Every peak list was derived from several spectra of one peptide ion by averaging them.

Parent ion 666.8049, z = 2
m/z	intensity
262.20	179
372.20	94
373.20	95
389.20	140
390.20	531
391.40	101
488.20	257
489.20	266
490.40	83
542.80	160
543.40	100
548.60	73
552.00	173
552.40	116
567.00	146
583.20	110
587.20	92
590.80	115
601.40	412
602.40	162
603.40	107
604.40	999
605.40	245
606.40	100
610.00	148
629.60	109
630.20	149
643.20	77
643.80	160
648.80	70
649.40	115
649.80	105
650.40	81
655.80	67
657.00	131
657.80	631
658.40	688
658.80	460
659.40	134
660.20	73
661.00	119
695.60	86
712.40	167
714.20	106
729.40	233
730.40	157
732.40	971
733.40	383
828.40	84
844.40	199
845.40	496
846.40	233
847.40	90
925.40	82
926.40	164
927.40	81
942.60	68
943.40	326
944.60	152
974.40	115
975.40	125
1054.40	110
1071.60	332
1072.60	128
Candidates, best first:
1. DDQELQDVQSR 0.99
Chemical formula: C52H85N17O24
Theoretical neutral mass: 1331.5953 Da
Matched intensity: 65%
Bonds covered: 8 of 10
Order taken from the database: S10-R11
Identified fragments: y5 (604.40) | y6 (732.40) | precursor-H2O++ (657.80) | y3 (390.20) | y7 (845.40) | b5 (601.40) | y6 M+1 (733.40) | b9 (1071.60) | b8 (943.40) | y4 (489.20) | b4 (488.20) | y5 M+1 (605.40) | b6 (729.40) | y7 M+1 (846.40) | b7 (844.40) | y2 (262.20) | y9++ (552.00) | b6-NH3 (712.40) | b8-NH3 (926.40) | b5 M+1 (602.40) | b8 M+1 (944.60) | b9 M+1 (1072.60) | y8 (974.40) | b9-NH3 (1054.40) | b5-H2O (583.20) | y3 M+1 (391.40) | y3-NH3 (373.20) | y3-H2O (372.20) | y4 M+1 (490.40) | b8-H2O (925.40) | b8-NH3 M+1 (927.40)

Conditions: The sample was sourced from Danio rerio. Fragmentation: CID. Fragment tolerance: 0.5 m/z.